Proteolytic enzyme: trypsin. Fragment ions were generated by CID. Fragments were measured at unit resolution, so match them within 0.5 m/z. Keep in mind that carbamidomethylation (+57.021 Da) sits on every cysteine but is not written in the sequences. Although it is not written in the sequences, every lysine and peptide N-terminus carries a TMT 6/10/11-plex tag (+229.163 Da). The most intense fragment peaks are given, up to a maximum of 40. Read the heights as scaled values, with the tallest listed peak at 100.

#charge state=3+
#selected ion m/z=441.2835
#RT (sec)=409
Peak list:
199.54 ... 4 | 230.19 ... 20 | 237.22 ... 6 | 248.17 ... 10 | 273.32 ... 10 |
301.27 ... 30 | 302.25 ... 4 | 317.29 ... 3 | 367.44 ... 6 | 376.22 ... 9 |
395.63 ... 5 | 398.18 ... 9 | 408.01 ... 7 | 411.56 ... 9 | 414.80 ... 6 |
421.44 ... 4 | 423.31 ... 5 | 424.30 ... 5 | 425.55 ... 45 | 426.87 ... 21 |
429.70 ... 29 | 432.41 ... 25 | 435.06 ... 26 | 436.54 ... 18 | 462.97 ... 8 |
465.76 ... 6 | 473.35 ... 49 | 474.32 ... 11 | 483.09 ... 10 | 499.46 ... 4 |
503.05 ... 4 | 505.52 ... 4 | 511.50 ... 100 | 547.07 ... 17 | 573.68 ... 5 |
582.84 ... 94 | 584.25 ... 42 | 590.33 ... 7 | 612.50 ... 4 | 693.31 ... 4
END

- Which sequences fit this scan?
  APPPTRPK
Estimated probability: 98%

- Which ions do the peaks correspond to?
  y2^2 237.22
b3^2 248.17
a1 273.32
b1 301.27
y1 376.22
b2 398.18
b6^2 425.55
y6^2 462.97
y2 473.35
y2 iso1 474.32
y7^2 511.50
b5 693.31